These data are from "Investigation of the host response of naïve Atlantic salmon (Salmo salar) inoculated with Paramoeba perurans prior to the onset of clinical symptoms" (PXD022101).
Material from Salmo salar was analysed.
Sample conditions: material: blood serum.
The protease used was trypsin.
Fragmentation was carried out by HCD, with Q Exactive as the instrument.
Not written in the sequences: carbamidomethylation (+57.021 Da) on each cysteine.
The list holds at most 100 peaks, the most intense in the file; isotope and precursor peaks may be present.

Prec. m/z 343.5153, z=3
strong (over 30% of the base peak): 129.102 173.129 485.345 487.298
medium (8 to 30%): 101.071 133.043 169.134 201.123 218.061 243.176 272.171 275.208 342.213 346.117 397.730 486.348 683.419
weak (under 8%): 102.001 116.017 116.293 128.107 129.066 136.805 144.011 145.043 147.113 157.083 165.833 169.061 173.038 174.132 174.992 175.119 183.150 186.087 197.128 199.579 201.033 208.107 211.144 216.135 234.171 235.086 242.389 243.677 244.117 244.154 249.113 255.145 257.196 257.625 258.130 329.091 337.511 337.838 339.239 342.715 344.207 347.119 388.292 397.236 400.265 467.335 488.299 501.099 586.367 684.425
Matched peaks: y1 (175.119), y2 (272.171), y3 (400.265), y4 (487.298), y4^2 (244.154), y5 (586.367), y6 (683.419), b2 (218.061), b3 (346.117), y2-NH3 (255.145), y7-H2O^2 (397.236), y7-NH3^2 (397.730), b3-NH3 (329.091), a1 (133.043), precursor-H2O^3 (337.511), precursor-NH3^3 (337.838), Q immonium (101.071), b3+i (347.119), y4+i (488.299), y6+i (684.425)
Suggested sequence: CGQPVSKPR 99%
Chemical formula: C42H73N15O13S; Calculated mass: 1027.5233 Da; Matched intensity: 30%; Backbone bonds with an ion: 7 of 8; Taxon: Salmo salar